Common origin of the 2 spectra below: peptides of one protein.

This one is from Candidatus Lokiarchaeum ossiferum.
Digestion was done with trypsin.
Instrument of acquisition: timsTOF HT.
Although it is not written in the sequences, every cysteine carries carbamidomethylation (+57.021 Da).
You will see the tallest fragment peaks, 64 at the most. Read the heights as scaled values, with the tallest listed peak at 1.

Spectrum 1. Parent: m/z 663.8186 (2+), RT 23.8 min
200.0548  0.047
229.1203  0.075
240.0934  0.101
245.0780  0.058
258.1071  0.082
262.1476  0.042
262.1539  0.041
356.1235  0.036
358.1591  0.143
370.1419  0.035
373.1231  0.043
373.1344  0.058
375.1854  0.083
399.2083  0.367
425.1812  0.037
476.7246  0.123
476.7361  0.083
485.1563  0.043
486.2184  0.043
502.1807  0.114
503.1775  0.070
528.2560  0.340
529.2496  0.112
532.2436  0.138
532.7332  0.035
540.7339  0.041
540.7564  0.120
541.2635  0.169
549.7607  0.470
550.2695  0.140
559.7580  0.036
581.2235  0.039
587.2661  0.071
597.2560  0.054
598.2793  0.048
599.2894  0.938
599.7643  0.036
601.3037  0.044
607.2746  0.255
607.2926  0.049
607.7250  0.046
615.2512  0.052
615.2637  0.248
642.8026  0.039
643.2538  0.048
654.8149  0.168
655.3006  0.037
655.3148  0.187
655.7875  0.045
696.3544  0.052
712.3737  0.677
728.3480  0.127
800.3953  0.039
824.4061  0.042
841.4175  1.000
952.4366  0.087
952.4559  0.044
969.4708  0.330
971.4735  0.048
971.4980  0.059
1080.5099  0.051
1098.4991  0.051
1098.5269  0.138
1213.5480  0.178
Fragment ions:
229.1203	b2
245.0780	internal-DE
258.1071	internal-EQ
262.1539	y2
358.1591	b3
373.1344	internal-DEQ
399.2083	y3
425.1812	internal-AEHS
476.7246	y8-NH3 2+
486.2184	b4
502.1807	internal-DEQE
528.2560	y4
540.7564	y9-H2O 2+
549.7607	y9 2+
587.2661	a5
597.2560	b5-H2O
598.2793	y10-H2O 2+
599.2894	y5
607.2746	y10 2+
615.2637	b5
654.8149	prec-H2O 2+
655.3006	prec-NH3 2+
655.3148	prec-H2O 2+ isotope
712.3737	y6
728.3480	b6
824.4061	y7-NH3
841.4175	y7
952.4559	y8-NH3
969.4708	y8
1080.5099	y9-H2O
1098.5269	y9
1213.5480	y10
Likeliest peptide: IDEQELAEHSR
Reliability: near certain

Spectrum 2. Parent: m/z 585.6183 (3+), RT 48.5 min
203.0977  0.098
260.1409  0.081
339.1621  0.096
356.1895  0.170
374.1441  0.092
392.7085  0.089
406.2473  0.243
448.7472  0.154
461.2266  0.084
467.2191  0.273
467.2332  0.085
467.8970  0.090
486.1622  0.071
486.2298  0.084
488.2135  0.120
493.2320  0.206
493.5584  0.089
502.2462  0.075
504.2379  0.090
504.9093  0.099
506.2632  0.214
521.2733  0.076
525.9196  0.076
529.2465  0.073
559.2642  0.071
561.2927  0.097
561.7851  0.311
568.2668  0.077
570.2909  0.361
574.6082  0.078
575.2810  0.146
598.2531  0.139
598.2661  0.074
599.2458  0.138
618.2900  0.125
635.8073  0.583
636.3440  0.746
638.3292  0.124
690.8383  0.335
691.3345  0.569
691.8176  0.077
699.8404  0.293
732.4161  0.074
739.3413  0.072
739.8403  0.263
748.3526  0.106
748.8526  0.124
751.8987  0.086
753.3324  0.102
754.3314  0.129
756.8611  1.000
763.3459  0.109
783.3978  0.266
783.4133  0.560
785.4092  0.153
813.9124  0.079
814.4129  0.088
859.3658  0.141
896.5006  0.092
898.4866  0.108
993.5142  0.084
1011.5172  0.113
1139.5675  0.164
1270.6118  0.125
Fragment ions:
260.1409	internal-MK
339.1621	b3-H2O
356.1895	internal-LNQ
406.2473	y3
448.7472	y7 2+
467.2191	b4-H2O
488.2135	internal-MQDL
504.9093	y12 3+
506.2632	y8 2+
561.2927	y9-H2O 2+
561.7851	y9-NH3 2+
570.2909	y9 2+
598.2661	b5-H2O
599.2458	b5-NH3
635.8073	y10 2+
636.3440	y5
690.8383	y11-H2O 2+
691.3345	y11-NH3 2+
699.8404	y11 2+
748.3526	y12-NH3 2+
748.8526	y12-NH3 2+ isotope
756.8611	y12 2+
783.4133	y6
859.3658	b7
896.5006	y7
993.5142	y8-H2O
1011.5172	y8
1139.5675	y9
1270.6118	y10
Likeliest peptide: ELNQMQDLFTEMKK
Reliability: near certain

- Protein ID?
  Uncharacterized protein (NEF87_004051, A0ABY6HWK5).

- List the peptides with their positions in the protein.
  ELNQMQDLFTEMKK (294-307), IDEQELAEHSR (453-463).

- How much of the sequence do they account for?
  25 of the 488 residues, or 5%.